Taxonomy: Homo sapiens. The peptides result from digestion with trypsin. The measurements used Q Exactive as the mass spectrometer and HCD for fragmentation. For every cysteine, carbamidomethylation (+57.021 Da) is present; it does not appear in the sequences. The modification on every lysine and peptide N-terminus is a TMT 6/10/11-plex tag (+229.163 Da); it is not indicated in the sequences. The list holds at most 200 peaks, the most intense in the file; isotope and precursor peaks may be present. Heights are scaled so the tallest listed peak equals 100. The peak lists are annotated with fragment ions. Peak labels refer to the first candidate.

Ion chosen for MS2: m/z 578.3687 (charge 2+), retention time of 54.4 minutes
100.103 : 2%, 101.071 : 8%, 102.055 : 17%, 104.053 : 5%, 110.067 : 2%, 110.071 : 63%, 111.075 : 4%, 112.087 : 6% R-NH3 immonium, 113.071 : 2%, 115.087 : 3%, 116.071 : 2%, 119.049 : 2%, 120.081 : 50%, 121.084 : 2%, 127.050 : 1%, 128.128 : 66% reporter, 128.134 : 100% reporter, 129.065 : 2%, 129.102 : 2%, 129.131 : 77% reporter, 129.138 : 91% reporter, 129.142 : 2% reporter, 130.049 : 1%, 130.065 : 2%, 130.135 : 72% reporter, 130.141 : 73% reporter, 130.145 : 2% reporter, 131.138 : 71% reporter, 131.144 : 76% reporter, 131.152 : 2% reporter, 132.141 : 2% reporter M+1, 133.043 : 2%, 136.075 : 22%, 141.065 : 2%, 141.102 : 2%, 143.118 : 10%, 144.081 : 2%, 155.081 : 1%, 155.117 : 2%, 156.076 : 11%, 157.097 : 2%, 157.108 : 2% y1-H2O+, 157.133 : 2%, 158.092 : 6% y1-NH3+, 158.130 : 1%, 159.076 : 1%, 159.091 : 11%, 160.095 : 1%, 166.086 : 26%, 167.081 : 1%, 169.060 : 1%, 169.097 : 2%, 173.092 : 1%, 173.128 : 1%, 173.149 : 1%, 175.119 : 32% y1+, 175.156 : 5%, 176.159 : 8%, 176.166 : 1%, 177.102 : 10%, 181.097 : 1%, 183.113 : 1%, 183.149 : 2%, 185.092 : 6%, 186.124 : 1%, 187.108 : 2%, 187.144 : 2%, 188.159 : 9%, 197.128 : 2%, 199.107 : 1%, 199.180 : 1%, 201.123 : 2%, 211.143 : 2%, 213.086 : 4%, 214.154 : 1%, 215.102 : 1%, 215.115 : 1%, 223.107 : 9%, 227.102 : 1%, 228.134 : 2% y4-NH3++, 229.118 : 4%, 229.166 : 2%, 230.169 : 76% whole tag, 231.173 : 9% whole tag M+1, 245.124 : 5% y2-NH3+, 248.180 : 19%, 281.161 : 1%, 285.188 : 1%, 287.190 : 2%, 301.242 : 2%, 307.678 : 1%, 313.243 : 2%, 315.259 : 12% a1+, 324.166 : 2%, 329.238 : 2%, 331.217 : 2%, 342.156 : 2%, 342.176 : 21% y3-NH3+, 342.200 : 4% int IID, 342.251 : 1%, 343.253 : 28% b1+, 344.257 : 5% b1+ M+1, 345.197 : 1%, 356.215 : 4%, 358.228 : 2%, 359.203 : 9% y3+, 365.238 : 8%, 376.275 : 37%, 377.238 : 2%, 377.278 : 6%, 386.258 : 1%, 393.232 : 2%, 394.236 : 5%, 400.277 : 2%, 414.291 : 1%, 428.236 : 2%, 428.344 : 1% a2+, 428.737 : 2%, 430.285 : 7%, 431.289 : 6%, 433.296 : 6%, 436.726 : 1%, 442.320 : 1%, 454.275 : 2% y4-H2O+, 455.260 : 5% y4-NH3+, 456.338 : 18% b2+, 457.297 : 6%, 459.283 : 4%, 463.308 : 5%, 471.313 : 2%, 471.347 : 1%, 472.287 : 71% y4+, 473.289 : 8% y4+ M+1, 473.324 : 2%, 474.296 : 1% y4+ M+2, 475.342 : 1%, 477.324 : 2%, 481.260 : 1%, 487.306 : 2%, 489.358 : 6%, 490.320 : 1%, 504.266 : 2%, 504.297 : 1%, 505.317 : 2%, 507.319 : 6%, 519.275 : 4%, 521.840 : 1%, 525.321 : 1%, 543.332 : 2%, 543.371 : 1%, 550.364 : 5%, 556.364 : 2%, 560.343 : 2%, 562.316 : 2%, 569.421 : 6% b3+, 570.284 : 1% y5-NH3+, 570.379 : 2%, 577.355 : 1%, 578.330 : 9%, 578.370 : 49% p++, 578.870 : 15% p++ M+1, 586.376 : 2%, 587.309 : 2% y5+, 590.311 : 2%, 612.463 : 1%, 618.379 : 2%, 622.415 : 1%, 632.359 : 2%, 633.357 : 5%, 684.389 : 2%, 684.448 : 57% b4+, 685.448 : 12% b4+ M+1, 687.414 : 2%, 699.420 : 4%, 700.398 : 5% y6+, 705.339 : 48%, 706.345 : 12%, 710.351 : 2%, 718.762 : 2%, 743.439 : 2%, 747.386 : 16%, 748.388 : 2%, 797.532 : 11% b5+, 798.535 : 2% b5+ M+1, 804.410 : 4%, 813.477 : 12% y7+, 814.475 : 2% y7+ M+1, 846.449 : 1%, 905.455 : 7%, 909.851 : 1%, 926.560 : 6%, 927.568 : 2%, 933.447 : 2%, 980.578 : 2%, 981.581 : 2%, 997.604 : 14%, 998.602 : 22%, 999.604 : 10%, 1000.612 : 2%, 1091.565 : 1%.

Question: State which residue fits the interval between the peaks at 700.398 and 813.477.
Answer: Between the peaks lies a gap of 113.079, matching leucine or isoleucine (L/I), for which the residue mass is 113.084.

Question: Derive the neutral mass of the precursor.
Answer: 1154.723 Da [(m/z − 1.00728) × 2].

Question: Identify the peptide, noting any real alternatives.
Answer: LIIDLPSR (secure)

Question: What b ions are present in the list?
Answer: b1, b2, b3, b4 and b5.

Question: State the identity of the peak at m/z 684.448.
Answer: m/z 684.448, ion b4+, the first 4 residues (LIID), charge 1+.